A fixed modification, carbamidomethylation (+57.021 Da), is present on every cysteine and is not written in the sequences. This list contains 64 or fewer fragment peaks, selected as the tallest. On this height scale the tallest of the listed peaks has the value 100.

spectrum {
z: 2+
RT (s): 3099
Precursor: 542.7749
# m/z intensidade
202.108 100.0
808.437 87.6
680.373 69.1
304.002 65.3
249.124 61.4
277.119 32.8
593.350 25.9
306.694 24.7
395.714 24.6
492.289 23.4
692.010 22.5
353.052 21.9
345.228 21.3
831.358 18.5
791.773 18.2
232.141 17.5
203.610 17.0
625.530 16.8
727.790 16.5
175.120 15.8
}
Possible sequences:
  FEQSTFLGR (99%)
Calculated mass: 1083.5349 Da | Precursor mass error: +0.3 ppm | Matched intensity: 54% | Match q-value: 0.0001 | Protein match: Sidoreflexin (sfxn5b, Q4KM09) | Precursor neutral mass: 1083.535 Da
Matched peaks: 175.120 = y1 +R, 232.141 = y2 +G, 345.228 = y3 +L, 492.289 = y4 +F, 593.350 = y5 +T, 680.373 = y6 +S, 808.437 = y7 +Q, 277.119 = b2 +FE, 395.714 = y7-18^2+, 249.124 = a2

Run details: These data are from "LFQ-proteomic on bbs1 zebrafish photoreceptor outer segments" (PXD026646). The sample was obtained from Danio rerio. Sample details: material: photoreceptor outer segments (retina); genotype: bbs1 knockout; time: adult, 5 months; extract: sucrose gradient enriched outer segments. The digestion used trypsin. Instrument and fragmentation method: Q Exactive HF, HCD.